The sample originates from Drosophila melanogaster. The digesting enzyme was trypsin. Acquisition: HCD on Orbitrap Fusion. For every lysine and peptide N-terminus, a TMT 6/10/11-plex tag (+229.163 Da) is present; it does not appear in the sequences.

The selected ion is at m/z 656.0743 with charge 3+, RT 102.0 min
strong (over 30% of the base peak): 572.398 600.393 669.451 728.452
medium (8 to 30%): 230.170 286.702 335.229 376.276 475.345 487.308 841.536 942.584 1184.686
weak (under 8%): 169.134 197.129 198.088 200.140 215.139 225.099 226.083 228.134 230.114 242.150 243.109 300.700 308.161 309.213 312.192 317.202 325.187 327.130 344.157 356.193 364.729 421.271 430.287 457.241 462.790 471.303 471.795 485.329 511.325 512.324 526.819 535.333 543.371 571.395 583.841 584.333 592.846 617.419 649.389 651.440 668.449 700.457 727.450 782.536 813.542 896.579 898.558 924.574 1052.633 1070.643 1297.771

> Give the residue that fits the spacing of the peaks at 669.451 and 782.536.
The residue matching the gap of 113.085 is leucine or isoleucine (L/I), residue mass 113.084.

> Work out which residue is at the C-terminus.
Lysine (K)

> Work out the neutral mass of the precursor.
Mass (neutral) 1965.201 Da, computed as (m/z − 1.00728) × 3.

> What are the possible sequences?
{"SLGLQLTQNLPPVK": "confident"}

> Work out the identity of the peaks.
y4 at 669.451; b5 at 728.452; y3 at 572.398; b4 at 600.393; y4(2+) at 335.229; y1 at 376.276; b3 at 487.308; b6 at 841.536; y3(2+) at 286.702; y2 at 475.345; b7 at 942.584; intact tag at 230.170; b9 at 1184.686; int TQ at 230.114; a5 at 700.457; int QN at 243.109; b2 at 430.287; b7-18 at 924.574; int TQN at 344.157; int PV at 197.129; b8 at 1070.643; b1 at 317.202; int NLP at 325.187; int LTQN at 457.241; int PV-28 at 169.134; a6 at 813.542; y5 at 782.536; int LT at 215.139; int QNL at 356.193; y4-18 at 651.440; int NL at 228.134; y6 at 896.579; int NL-28 at 200.140; int LQ at 242.150; b8-18 at 1052.633; b10 at 1297.771

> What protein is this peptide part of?
Ubiquinone biosynthesis monooxygenase COQ6, mitochondrial (Coq6, Q9VMQ5), residues 454 to 467.

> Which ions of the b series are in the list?
b1, b2, b3, b4, b5, b6, b7, b8, b9 and b10.

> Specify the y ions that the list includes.
y1, y2, y3, y4, y5 and y6.